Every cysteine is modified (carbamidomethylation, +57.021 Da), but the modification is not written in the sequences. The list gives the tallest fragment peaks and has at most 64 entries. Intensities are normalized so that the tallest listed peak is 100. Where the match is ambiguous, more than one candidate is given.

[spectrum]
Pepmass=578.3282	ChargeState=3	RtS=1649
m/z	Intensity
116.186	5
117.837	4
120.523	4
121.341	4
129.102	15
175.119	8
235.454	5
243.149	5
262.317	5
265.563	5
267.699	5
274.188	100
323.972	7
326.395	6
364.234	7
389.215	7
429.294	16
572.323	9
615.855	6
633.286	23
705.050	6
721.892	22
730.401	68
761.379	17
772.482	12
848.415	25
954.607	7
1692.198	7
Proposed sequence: IRKLFNLSKEDDVR
Match confidence: 99%
Mods: none
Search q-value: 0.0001
Protein: Small ribosomal subunit protein eS6 (RPS6, P62753)
Precursor neutral mass: 1731.963 Da
Peak identities: 175.12 [y1+], 274.19 [y2+], 389.22 [y3+], 633.29 [y5+], 761.38 [y6+], 848.42 [y7+], 772.48 [b6+], 730.40 [b12++], 721.89 [b12-NH3++], 572.32 [precursor-H2O+++]

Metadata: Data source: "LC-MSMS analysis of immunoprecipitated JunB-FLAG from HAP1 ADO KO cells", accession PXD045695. Sampled organism(s): Homo sapiens. Digestion protease: trypsin. Recorded with HCD fragmentation (instrument: Orbitrap Eclipse).